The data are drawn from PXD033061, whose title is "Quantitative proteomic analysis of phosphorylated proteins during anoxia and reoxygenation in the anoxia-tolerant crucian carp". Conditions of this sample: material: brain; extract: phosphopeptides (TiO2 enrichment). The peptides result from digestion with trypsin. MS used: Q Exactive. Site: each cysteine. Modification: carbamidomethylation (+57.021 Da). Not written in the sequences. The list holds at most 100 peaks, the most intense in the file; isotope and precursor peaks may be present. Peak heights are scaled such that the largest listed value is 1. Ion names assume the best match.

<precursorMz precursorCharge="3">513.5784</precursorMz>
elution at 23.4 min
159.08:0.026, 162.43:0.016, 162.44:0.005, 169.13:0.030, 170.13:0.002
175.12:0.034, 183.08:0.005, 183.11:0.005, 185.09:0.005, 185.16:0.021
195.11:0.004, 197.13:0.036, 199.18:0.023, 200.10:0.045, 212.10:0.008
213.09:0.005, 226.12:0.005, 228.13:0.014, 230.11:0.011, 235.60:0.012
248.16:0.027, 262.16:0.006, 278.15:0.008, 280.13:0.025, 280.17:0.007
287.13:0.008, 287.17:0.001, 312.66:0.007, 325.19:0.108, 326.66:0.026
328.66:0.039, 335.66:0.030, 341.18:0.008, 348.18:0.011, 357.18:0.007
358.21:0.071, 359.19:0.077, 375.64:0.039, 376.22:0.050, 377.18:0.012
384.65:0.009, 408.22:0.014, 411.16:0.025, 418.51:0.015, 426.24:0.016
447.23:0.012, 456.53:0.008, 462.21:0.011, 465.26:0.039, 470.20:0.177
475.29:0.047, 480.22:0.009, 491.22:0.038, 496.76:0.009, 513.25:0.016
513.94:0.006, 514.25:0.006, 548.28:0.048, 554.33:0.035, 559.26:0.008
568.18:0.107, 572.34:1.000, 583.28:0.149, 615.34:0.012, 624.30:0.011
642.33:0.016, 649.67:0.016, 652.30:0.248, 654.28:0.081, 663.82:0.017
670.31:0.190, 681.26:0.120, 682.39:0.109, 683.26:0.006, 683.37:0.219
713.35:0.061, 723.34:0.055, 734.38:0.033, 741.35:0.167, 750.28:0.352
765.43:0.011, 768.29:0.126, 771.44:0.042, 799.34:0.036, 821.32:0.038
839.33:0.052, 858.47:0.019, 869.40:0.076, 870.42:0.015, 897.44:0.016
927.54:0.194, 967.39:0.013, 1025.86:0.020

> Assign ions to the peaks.
248.16 -> y2; 376.22 -> y3; 475.29 -> y4; 572.34 -> y5; 771.44 -> y7; 858.47 -> y8; 568.18 -> b4; 681.26 -> b5; 768.29 -> b6; 384.65 -> b6++; 839.33 -> b7; 967.39 -> b8; 358.21 -> y3-H2O; 359.19 -> y3-NH3; 554.33 -> y5-H2O; 682.39 -> y6-H2O; 683.37 -> y6-NH3; 470.20 -> b4-H3PO4; 235.60 -> b4-H3PO4++; 583.28 -> b5-H3PO4; 670.31 -> b6-H3PO4; 750.28 -> b6-H2O; 335.66 -> b6-H3PO4++; 375.64 -> b6-H2O++; 741.35 -> b7-H3PO4; 821.32 -> b7-H2O; 411.16 -> b7-H2O++; 159.08 -> internal SA; 169.13 -> internal PV-CO; 197.13 -> internal PV; 200.10 -> internal AQ; 212.10 -> internal QT-H2O; 226.12 -> internal QP; 228.13 -> internal VQ; 230.11 -> internal QT; 287.13 -> internal SAQ; 325.19 -> internal QPV; 426.24 -> internal PVQT; 170.13 -> internal PV-CO iso1

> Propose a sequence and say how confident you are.
S[Phospho]REDLSAQPVQTK (prob. 99%)

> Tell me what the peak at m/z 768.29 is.
For m/z 768.29, the assignment is b6: the first 6 residues (SREDLS), charge 1+.

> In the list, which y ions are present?
y2, y3, y4, y5, y7 and y8.